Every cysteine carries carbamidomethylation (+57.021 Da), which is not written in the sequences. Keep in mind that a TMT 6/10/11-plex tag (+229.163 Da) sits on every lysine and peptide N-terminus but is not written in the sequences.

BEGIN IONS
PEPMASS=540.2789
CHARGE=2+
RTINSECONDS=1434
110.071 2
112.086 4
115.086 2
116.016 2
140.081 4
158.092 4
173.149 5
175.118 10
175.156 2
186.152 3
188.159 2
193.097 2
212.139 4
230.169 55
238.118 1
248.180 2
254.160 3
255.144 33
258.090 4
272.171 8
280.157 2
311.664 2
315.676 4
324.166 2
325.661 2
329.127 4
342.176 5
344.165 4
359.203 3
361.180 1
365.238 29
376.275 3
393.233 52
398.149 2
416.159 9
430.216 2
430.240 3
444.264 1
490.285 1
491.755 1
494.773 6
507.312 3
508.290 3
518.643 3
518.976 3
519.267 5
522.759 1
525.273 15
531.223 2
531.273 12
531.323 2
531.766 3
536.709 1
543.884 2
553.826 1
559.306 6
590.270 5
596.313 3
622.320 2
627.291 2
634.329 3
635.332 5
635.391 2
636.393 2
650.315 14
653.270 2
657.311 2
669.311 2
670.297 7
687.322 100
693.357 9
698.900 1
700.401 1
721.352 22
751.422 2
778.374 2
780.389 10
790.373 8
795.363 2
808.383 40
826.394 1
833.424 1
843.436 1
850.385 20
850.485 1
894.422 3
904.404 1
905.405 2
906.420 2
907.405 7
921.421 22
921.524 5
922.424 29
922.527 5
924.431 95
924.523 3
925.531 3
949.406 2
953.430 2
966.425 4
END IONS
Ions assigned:
y(1) +R 175.118
y(2) +P 272.171
y(3) +S 359.203
y(4) +A 430.240
y(5) +C 590.270
y(6) +P 687.322
y(6)++ 344.165
b(1) +Y 393.233
b(2) +P 490.285
b(3) +C 650.315
b(4) +A 721.352
b(5) +S 808.383
y(1)-NH3 158.092
y(2)-H2O 254.160
y(2)-NH3 255.144
y(3)-NH3 342.176
y(6)-H2O 669.311
y(6)-NH3 670.297
b(5)-H2O 790.373
a(1) 365.238
a(3) 622.320
a(4) 693.357
a(5) 780.389
p-H2O++ 531.273
p-NH3++ 531.766
int. PC 258.090
int. PCA 329.127
int. PCAS 416.159
imm. R-NH3 112.086
tag ion 230.169
Top candidate: YPCASPR [firm, 99%]
Modifications: only the fixed ones
Precursor error: -0.0 ppm
Matched intensity: 57%
Backbone bonds with an ion: 6 of 6
Protein: Cytochrome P450 family 4 subfamily A member 11 (CYP4A11, A0ABI7ZPL5)
Protein positions: 82-88
Precursor neutral mass: 1078.543 Da
Stretches of unproven order: none

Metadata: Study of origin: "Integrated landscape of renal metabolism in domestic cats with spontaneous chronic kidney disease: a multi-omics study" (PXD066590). The sample under study is from Felis catus. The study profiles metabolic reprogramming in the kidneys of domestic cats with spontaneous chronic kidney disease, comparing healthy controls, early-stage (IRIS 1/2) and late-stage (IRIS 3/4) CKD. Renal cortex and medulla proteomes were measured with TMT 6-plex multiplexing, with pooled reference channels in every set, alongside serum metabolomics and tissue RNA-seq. Sample details: material: kidney cortex. Peptides were produced with trypsin as the protease. Spectra from Orbitrap Fusion Lumos.